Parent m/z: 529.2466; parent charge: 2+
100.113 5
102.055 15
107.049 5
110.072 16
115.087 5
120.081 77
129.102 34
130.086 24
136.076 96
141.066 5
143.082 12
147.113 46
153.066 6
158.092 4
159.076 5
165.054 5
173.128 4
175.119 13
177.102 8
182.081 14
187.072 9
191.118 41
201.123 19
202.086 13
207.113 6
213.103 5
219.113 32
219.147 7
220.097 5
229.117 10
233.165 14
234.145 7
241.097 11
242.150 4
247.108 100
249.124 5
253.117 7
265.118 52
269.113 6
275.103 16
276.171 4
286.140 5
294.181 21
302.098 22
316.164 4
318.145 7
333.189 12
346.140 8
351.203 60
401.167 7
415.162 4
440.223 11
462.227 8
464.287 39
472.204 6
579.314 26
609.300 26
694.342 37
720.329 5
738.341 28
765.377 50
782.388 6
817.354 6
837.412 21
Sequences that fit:
1. EYAN(+0.98)DIGFK: confident
Mods: deamidation on N4; Chemical formula: C48H68N10O17; Calculated monoisotopic mass: 1056.4764 Da; Matched intensity: 57%; Backbone bonds with an ion: 7 of 8; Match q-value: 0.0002; Stretches of unproven order: E1-Y2
Peak labels: a1 102.055, immonium F 120.081, y1-H2O 129.102, y1-NH3 130.086, immonium Y 136.076, y1 147.113, int AN(+0.98)-CO 159.076, int AN(+0.98) 187.072, int DI-CO 201.123, int DI 229.117, a2 265.118, b2-H2O 275.103, y2-H2O 276.171, int DIG 286.140, y2 294.181, int AN(+0.98)D 302.098, b3-H2O 346.140, y3 351.203, int N(+0.98)DIG 401.167, y4 464.287, y5 579.314, y6 694.342, y7 765.377

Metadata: The sample was prepared from Drosophila melanogaster. Digestion of the proteins employed trypsin. Fragmentation by HCD; spectra measured on Q Exactive.